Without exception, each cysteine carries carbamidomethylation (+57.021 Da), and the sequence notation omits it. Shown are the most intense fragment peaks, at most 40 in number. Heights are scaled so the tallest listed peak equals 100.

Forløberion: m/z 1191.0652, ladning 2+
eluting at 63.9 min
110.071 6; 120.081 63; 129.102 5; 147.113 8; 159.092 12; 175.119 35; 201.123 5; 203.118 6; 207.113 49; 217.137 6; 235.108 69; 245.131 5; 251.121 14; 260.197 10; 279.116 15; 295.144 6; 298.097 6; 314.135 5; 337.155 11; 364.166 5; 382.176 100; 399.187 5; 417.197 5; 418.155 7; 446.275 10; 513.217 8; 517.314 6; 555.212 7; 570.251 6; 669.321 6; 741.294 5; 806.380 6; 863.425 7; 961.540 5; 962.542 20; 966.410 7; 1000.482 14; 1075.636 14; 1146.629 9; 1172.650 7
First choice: SFFMISPTDQQVHCWAWLK - 99%
Modified residues: only the fixed ones | Molecular formula: C111H157N27O28S2 | Calculated mass: 2380.1133 Da | Precursor error: +1.1 ppm | Share of listed intensity explained: 78% | Protein: Pyruvate dehydrogenase phosphatase regulatory subunit, mitochondrial (PDPR, Q8NCN5) | Taxon: Homo sapiens | Observed mass: 2380.116 Da
Identified fragments:
| m/z | ion |
|---|---|
| 147.113 | y1 |
| 260.197 | y2 |
| 446.275 | y3 |
| 517.314 | y4 |
| 863.425 | y6 |
| 1000.482 | y7 |
| 235.108 | b2 |
| 382.176 | b3 |
| 513.217 | b4 |
| 129.102 | y1-H2O |
| 364.166 | b3-H2O |
| 207.113 | a2 |
| 201.123 | int. IS |
| 217.137 | int. MI-CO |
| 245.131 | int. MI |
| 251.121 | int. FM-CO |
| 279.116 | int. FM |
| 295.144 | int. FF |
| 298.097 | int. HC |
| 314.135 | int. PTD |
| 418.155 | int. CWA |
| 555.212 | int. HCWA |
| 570.251 | int. PTDQQ |
| 669.321 | int. PTDQQV |
| 110.071 | immonium H |
| 120.081 | immonium F |
| 159.092 | immonium W |

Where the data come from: Origin (species): Homo sapiens. Sample conditions: clinical group: histologically normal; time: adult; material: CD4+ T cells; extract: basic reversed-phase peptide fractionation; method: basic reversed-phase fractionation, LTQ Orbitrap Velos; fraction: 03. Digestion enzyme: trypsin. Acquired with HCD fragmentation.